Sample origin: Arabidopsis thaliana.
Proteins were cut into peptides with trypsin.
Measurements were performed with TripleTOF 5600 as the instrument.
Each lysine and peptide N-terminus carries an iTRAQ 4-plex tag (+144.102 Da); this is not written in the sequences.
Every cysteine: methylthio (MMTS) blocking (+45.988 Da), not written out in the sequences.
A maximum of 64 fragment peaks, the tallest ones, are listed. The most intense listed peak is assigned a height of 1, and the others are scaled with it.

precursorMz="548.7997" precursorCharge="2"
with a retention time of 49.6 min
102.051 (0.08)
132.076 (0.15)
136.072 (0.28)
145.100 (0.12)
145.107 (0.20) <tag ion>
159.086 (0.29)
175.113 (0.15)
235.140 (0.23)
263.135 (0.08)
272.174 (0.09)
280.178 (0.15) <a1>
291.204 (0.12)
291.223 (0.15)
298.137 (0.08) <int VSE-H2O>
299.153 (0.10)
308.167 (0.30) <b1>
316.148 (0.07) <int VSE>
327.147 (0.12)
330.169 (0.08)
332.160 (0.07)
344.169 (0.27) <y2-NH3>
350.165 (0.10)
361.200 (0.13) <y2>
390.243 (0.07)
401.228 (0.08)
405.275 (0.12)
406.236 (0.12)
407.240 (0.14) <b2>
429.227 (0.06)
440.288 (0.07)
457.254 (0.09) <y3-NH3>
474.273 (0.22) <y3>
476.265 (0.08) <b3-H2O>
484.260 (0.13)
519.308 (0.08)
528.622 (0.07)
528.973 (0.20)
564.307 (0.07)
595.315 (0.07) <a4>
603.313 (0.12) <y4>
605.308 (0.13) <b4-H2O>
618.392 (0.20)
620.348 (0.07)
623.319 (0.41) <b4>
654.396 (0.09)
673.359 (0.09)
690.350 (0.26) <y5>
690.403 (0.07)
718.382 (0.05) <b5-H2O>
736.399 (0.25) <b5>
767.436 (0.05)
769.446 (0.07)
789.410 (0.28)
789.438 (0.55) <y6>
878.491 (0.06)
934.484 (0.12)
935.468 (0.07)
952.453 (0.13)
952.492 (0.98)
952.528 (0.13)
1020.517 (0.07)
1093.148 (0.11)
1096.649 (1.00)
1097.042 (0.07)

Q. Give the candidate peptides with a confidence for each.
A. YVSELWR, 0.98

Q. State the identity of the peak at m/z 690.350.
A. The peak at m/z 690.350 comes from y5, that is, the last 5 residues (SELWR), charge 1+.